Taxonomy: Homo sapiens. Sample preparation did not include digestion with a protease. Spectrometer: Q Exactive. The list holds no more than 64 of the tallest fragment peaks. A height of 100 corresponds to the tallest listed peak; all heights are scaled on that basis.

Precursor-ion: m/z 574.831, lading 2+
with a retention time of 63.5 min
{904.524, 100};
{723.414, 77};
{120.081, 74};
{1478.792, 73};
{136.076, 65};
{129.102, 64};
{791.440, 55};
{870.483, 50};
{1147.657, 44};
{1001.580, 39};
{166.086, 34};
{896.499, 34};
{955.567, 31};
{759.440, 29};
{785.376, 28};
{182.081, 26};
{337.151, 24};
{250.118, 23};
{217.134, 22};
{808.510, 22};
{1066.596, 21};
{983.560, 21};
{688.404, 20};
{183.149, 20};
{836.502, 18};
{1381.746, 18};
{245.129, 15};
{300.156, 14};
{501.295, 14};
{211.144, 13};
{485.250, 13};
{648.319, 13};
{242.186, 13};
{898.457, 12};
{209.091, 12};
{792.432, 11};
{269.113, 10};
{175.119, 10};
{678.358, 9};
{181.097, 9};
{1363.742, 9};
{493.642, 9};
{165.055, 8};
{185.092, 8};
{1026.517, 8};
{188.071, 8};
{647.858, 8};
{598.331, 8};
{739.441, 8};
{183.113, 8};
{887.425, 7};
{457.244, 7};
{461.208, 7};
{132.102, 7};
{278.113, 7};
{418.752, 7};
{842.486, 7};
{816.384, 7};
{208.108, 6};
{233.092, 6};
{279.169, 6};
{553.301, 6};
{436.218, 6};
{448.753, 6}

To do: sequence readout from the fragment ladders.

The precursor m/z of 574.831 at charge 2+ translates to a neutral mass of 1147.647 Da.

y ladder, starting at 19.018 for water plus a proton, read from the C-terminus:
y1 166.086: +147.068 = F
y2 279.169: +113.083 = L/I
y? 678.358: +399.189 = a stretch of undetermined residues
y? 791.440: +113.082 = L/I
y? 904.524: +113.084 = L/I
y? 1001.580: +97.056 = P
The last y ion falls 147.07 short of MH+, which corresponds to F

Start at 1.007 (a proton) and follow the b series from the N-terminus:
b2 245.129: +244.122 = maybe F + P, or L/I + M; order not shown
b? 870.483: +625.354 = a stretch of undetermined residues
b? 983.560: +113.077 = L/I
From: last b ion; to: whole peptide (MH+ - H2O); difference: 147.08 = F

That gives FPLL<399.189>LF; these steps do not settle the rest. Any L could be I.

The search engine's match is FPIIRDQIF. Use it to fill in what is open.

The gap of 399.189 is RDQ, calculated 399.187.
Peptide mass: 1147.639 Da (calculated).

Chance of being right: 99%
Matched peaks:
120.081 → F immonium
166.086 → y1
217.134 → a2
245.129 → b2
279.169 → y2
501.295 → y8 2+
678.358 → y5
723.414 → internal PIIRDQ
791.440 → y6
842.486 → a7
870.483 → b7
904.524 → y7
955.567 → a8
983.560 → b8
1001.580 → y8